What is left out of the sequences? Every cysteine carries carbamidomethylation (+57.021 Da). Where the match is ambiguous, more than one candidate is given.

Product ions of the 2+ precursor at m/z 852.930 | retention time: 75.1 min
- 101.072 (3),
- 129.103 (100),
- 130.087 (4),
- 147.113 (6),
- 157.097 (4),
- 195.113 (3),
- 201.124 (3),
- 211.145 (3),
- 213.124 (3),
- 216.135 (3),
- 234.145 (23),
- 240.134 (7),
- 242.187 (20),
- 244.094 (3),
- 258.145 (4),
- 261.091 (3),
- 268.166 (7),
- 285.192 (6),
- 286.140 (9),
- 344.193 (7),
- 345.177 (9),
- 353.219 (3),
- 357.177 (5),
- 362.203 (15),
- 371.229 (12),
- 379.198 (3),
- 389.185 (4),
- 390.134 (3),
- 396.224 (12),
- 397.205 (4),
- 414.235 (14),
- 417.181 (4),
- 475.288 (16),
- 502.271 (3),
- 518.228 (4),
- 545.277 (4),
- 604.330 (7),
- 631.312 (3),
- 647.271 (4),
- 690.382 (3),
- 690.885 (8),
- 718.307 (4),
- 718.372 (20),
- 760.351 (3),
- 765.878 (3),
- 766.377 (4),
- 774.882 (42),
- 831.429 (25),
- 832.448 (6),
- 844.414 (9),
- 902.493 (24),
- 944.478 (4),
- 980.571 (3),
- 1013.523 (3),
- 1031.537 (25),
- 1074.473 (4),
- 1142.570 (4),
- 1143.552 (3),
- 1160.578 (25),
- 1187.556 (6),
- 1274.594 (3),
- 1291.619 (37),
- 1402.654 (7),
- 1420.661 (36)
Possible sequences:
- [Carbamyl]-IKEMEEALNELQSK 90%
Modifications: carbamylation on the N-terminus; Matched intensity: 79%; Bonds covered: 12 of 13; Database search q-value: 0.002; Protein match: Major antigen-like (LOC116302485, A0A6P8ILG1); Position in protein: 2108-2121; Precursor neutral mass: 1703.845 Da
Ion assignments: 129.103 [a1], 774.882 [y13++], 1291.619 [y11], 1420.661 [y12], 1160.578 [y10], 1031.537 [y9], 902.493 [y8], 234.145 [y2], 718.372 [y6], 475.288 [y4], 362.203 [y3], 414.235 [b3], 396.224 [b3-H2O], 345.177 [y3-NH3], 844.414 [prec-NH3++], 344.193 [y3-H2O], 1402.654 [y12-H2O], 604.330 [y5], 268.166 [b2-NH3], 240.134 [internal-KE-H2O], 285.192 [b2], 147.113 [y1], 357.177 [internal-LNE], 766.377 [y13-H2O++ 13C], 397.205 [b3-NH3], 545.277 [b4], 518.228 [internal-KEME], 389.185 [internal-KEM], 157.097 [b1], 1142.570 [y10-H2O], 258.145 [internal-KE], 130.087 [y1-NH3], 261.091 [internal-EM], 101.072 [immonium Q], 390.134 [internal-EME], 1274.594 [y11-NH3], 244.094 [internal-NE], 1143.552 [y10-NH3], 216.135 [y2-H2O], 765.878 [y13-H2O++], 1013.523 [y9-H2O]

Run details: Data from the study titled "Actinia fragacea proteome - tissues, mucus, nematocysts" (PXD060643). The sample was prepared from Actinia fragacea. Sample conditions: extract: SDT buffer protein extract, trypsin digest. Cleaved with trypsin. Mass spectrometer: Q Exactive HF. Fragmentation method: HCD.